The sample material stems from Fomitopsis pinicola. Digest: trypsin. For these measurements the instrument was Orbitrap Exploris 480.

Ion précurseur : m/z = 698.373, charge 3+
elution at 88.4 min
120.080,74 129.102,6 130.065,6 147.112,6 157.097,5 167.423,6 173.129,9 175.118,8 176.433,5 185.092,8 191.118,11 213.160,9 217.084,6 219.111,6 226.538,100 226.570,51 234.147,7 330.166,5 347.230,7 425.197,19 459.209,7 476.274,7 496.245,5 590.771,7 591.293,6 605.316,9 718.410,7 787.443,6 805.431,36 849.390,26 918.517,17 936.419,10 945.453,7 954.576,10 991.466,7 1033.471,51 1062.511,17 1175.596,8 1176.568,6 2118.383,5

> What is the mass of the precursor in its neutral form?
It comes to 2092.097 Da, via (m/z − 1.00728) × 3.

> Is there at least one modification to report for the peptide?
No.

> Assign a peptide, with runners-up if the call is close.
  FAESKAELDALLSIEELSK | near certain, 99%

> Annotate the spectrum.
120.080 is immonium F; 805.431 is y7; 1062.511 is b10; 918.517 is y8; 191.118 is a2; 605.316 is y5; 1175.596 is b11; 459.209 is internal SIEE; 991.466 is b9; 347.230 is y3; 234.147 is y2; 476.274 is y4; 718.410 is y6; 129.102 is y1-H2O; 147.112 is y1; 219.111 is b2; 330.166 is internal SIE; 496.245 is b9^2+

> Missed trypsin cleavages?
Yes, 1; the enzyme did not cut after K5.